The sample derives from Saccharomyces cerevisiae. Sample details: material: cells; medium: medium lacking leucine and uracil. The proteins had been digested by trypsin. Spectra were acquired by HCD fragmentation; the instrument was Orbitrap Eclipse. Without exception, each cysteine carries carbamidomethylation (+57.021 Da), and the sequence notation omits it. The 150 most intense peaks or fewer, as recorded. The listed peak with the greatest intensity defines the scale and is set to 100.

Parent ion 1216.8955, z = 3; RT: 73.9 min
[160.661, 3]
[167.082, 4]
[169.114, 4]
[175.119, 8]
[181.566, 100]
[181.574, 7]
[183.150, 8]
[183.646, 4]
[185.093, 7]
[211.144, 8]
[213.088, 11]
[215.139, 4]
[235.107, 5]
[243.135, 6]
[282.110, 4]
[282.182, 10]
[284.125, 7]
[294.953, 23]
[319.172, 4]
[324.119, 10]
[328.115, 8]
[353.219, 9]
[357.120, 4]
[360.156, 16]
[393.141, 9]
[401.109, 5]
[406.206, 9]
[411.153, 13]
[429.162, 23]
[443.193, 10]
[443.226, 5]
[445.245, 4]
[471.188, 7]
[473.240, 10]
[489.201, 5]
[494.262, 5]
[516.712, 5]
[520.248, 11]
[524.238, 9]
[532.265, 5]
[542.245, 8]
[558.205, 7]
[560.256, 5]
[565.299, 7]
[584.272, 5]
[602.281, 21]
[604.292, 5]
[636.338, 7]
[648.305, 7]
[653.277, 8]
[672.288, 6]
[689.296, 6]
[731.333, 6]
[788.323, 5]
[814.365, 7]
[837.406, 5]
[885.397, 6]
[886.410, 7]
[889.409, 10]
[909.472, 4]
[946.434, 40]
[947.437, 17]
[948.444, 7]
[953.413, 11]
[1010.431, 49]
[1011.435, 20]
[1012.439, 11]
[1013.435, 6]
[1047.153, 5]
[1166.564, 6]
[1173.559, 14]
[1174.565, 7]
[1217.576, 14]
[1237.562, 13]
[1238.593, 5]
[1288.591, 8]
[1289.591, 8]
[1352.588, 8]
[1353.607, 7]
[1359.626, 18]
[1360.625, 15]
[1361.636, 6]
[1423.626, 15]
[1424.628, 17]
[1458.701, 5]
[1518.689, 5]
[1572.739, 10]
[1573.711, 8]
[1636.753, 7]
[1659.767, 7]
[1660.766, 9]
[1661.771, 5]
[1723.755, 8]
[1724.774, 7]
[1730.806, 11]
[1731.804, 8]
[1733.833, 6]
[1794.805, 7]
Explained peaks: 1010.431 is y10; 946.434 is y10-64; 429.162 is b4-18; 602.281 is internal-PDFIE; 1011.435 is y10 M+1; 1359.626 is y14-64; 947.437 is y10-64 M+1; 1424.628 is y14 M+1; 360.156 is internal-PDF; 1423.626 is y14; 1360.625 is y14-64 M+1; 1173.559 is y12-64; 1237.562 is y12; 1730.806 is y19-64; 953.413 is y9; 1012.439 is y10 M+2; 520.248 is y5; 889.409 is y9-64; 1572.739 is y17-64; 282.182 is internal-APL; 473.240 is internal-PDFI; 1660.766 is y18-64 M+1; 353.219 is internal-APLA; 406.206 is y4; 542.245 is b5-18; 328.115 is b3-18; 175.119 is y1; 1731.804 is y19-64 M+1; 1352.588 is y13; 1289.591 is y13-64 M+1; 1288.591 is y13-64; 1723.755 is y18; 1174.565 is y12-64 M+1; 1659.767 is y18-64; 284.125 is internal-PDA; 648.305 is y6; 565.299 is internal-PDAPLA; 1794.805 is y19; 948.444 is y10-64 M+2; 1013.435 is y10 M+3; 689.296 is b6; 1361.636 is y14-64 M+2; 494.262 is internal-PDAPL; 560.256 is b5; 1661.771 is y18-64 M+2; 532.265 is a5; 1458.701 is y15-64; 489.201 is internal-EPDF; 319.172 is y3
Best candidate: EDTTIEPDFIEPDAPLAASGGVADNIGGTM(+15.99)QNSGSR 0.90
Precursor error: +3.1 ppm
Backbone bonds with an ion: 14 of 35
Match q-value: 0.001
Source protein: Protein YIP4 (YIP4, P53093)
Location: 6-41
Neutral mass: 3647.665 Da
Order not fixed by the main ion series: E1-I5, P7-A17, S19-V22, N25-I26, G28-M30, G34-S35